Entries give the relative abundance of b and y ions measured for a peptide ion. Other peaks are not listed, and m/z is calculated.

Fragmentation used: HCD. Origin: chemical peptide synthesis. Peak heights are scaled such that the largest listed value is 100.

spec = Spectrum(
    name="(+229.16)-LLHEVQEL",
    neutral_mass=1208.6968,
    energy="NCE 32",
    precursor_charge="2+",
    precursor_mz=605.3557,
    mz=np.array([132.102, 261.145, 343.254, 361.724, 389.203, 411.258, 456.338, 475.287, 539.808, 593.397, 722.440, 821.508, 949.567]),
    rel=np.array([14, 3, 8, 100, 7, 48, 18, 75, 61, 23, 42, 34, 6]),
    annotation=["y1", "y2", "b1", "b4^2+", "y3", "b5^2+", "b2", "b6^2+", "b7^2+", "b3", "b4", "b5", "b6"]
)

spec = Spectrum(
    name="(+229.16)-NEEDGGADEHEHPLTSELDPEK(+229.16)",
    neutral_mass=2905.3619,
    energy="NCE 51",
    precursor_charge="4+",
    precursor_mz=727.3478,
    mz=np.array([301.689, 344.213, 376.276, 473.256, 505.318, 574.306, 602.298, 602.371, 642.271, 706.792, 717.325, 774.347, 775.321, 831.368, 902.405, 1017.432, 1146.475, 1283.534]),
    rel=np.array([20, 31, 100, 37, 73, 9, 10, 53, 12, 10, 37, 8, 6, 19, 8, 39, 23, 2]),
    annotation=["y3^2+", "b1", "y1", "b2", "y2", "y8^2+", "b3", "y3", "b10^2+", "b11^2+", "b4", "b5", "b12^2+", "b6", "b7", "b8", "b9", "b10"]
)

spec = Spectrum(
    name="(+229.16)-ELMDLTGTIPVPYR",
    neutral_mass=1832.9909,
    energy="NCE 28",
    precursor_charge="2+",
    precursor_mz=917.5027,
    mz=np.array([175.119, 359.213, 435.235, 472.297, 603.337, 631.356, 718.364, 744.440, 831.448, 845.488, 902.509, 932.496, 1003.557, 1090.565, 1116.641, 1203.649, 1231.668, 1362.709, 1399.770, 1475.793]),
    rel=np.array([21, 51, 33, 32, 26, 44, 100, 12, 23, 9, 21, 23, 22, 20, 60, 28, 21, 15, 19, 32]),
    annotation=["y1", "b1", "y3", "b2", "b3", "y5", "b4", "y6", "b5", "y7", "y8", "b6", "y9", "b8", "y10", "b9", "y11", "y12", "b11", "y13"]
)

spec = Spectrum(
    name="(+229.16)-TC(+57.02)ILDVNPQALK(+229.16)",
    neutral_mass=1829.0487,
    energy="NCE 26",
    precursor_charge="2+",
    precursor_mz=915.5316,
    mz=np.array([331.218, 376.276, 489.360, 491.249, 560.397, 604.333, 717.417, 785.508, 832.444, 899.551, 931.512, 998.620, 1045.555, 1113.646, 1226.731, 1270.666, 1341.703, 1454.787, 1499.845]),
    rel=np.array([15, 79, 23, 12, 20, 26, 26, 77, 100, 55, 39, 69, 68, 27, 24, 8, 12, 24, 11]),
    annotation=["b1", "y1", "y2", "b2", "y3", "b3", "b4", "y5", "b5", "y6", "b6", "y7", "b7", "y8", "y9", "b9", "b10", "b11", "y11"]
)

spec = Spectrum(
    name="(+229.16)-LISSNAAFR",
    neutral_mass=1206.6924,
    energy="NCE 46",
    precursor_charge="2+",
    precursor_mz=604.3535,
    mz=np.array([175.119, 322.187, 343.254, 393.224, 456.338, 464.262, 543.370, 578.305, 630.402, 665.337, 744.445, 752.369, 815.482, 865.453, 886.520]),
    rel=np.array([100, 13, 84, 9, 44, 12, 32, 6, 36, 7, 73, 16, 23, 14, 5]),
    annotation=["y1", "y2", "b1", "y3", "b2", "y4", "b3", "y5", "b4", "y6", "b5", "y7", "b6", "y8", "b7"]
)

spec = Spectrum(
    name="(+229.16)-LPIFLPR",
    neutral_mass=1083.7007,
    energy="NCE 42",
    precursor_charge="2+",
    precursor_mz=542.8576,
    mz=np.array([175.119, 272.172, 343.254, 385.256, 440.307, 532.324, 553.391, 645.408, 700.460, 742.461, 813.544]),
    rel=np.array([28, 41, 100, 9, 9, 17, 50, 9, 47, 99, 10]),
    annotation=["y1", "y2", "b1", "y3", "b2", "y4", "b3", "y5", "b4", "y6", "b5"]
)

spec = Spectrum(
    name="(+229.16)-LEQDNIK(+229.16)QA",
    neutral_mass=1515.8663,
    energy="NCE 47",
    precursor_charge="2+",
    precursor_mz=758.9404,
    mz=np.array([218.114, 343.254, 472.297, 575.371, 600.355, 650.387, 688.456, 714.417, 715.382, 802.498, 829.425, 917.525, 942.509, 1045.584]),
    rel=np.array([2, 93, 84, 47, 24, 3, 8, 4, 100, 9, 71, 2, 13, 2]),
    annotation=["y2", "b1", "b2", "y3", "b3", "b7^2+", "y4", "b8^2+", "b4", "y5", "b5", "y6", "b6", "y7"]
)

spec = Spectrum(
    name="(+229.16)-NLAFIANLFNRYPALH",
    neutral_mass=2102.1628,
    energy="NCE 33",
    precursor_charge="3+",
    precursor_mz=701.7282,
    mz=np.array([156.077, 269.161, 340.198, 344.213, 437.251, 457.297, 509.267, 528.334, 565.809, 600.314, 658.349, 675.403, 752.435, 756.415, 788.487, 833.967, 859.524, 870.458, 882.493, 918.012, 973.567, 974.554, 1017.526, 1086.651, 1130.611, 1244.653, 1315.691]),
    rel=np.array([100, 13, 2, 4, 7, 5, 1, 12, 2, 2, 2, 27, 13, 2, 11, 17, 8, 6, 5, 50, 9, 57, 9, 2, 2, 3, 3]),
    annotation=["y1", "y2", "y3", "b1", "y4", "b2", "y8^2+", "b3", "y9^2+", "y5", "y11^2+", "b4", "b11^2+", "y6", "b5", "b12^2+", "b6", "y7", "b13^2+", "b14^2+", "b7", "b15^2+", "y8", "b8", "y9", "y10", "y11"]
)

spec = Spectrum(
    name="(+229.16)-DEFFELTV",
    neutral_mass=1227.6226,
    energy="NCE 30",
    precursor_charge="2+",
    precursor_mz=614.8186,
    mz=np.array([118.086, 219.134, 332.218, 345.197, 474.240, 621.308, 768.377, 897.419, 1010.503]),
    rel=np.array([5, 42, 2, 3, 5, 23, 23, 100, 41]),
    annotation=["y1", "y2", "y3", "b1", "b2", "b3", "b4", "b5", "b6"]
)

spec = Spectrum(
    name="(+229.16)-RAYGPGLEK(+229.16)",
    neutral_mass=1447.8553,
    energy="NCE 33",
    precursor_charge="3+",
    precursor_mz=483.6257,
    mz=np.array([193.639, 229.158, 309.705, 310.690, 339.200, 376.276, 386.271, 386.742, 387.727, 415.253, 416.237, 472.779, 505.318, 537.301, 618.402, 620.372, 675.424, 677.393, 772.477, 829.498, 831.467, 992.561, 1073.594]),
    rel=np.array([7, 6, 2, 6, 12, 65, 5, 26, 13, 3, 21, 12, 100, 16, 17, 6, 34, 12, 11, 6, 6, 2, 2]),
    annotation=["b1^2+", "b2^2+", "y3^2+", "b3^2+", "b4^2+", "y1", "b1", "y5^2+", "b5^2+", "y6^2+", "b6^2+", "b7^2+", "y2", "b8^2+", "y3", "b3", "y4", "b4", "y5", "y6", "b6", "y7", "b8"]
)

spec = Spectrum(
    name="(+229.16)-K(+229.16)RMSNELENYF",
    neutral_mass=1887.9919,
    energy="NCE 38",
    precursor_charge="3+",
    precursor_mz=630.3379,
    mz=np.array([166.086, 329.150, 372.268, 437.788, 481.305, 538.326, 587.428, 602.847, 659.389, 723.911, 780.932, 1204.687, 1446.814]),
    rel=np.array([43, 14, 5, 2, 4, 15, 5, 100, 33, 69, 76, 1, 1]),
    annotation=["y1", "y2", "b2^2+", "b3^2+", "b4^2+", "b5^2+", "b1", "b6^2+", "b7^2+", "b8^2+", "b9^2+", "b6", "b8"]
)

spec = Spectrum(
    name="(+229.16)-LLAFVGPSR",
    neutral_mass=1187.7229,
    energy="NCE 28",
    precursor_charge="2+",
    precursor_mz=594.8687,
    mz=np.array([175.119, 343.254, 416.225, 456.338, 515.294, 527.375, 662.362, 674.444, 733.399, 773.512, 830.534, 846.483, 1014.619]),
    rel=np.array([57, 100, 25, 60, 28, 43, 36, 45, 74, 75, 45, 97, 32]),
    annotation=["y1", "b1", "y4", "b2", "y5", "b3", "y6", "b4", "y7", "b5", "b6", "y8", "b8"]
)

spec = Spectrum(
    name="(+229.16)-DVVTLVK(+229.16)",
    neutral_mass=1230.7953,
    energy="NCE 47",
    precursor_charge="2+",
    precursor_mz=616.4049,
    mz=np.array([345.197, 376.276, 444.266, 475.344, 543.334, 588.428, 644.382, 689.476, 757.466, 788.544, 887.613]),
    rel=np.array([100, 39, 51, 19, 35, 8, 33, 8, 11, 3, 3]),
    annotation=["b1", "y1", "b2", "y2", "b3", "y3", "b4", "y4", "b5", "y5", "y6"]
)

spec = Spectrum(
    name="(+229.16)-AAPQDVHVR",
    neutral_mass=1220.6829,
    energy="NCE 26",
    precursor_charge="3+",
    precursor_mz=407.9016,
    mz=np.array([175.119, 206.127, 255.661, 274.187, 301.207, 313.174, 372.244, 411.246, 425.730, 461.249, 469.297, 474.759, 510.315, 597.356, 625.342, 712.383, 753.400, 811.451]),
    rel=np.array([12, 34, 47, 19, 8, 5, 100, 63, 6, 1, 5, 6, 24, 7, 53, 53, 10, 9]),
    annotation=["y1", "y3^2+", "y4^2+", "y2", "b1", "y5^2+", "b2", "y3", "y7^2+", "y8^2+", "b3", "b7^2+", "y4", "b4", "y5", "b5", "y6", "b6"]
)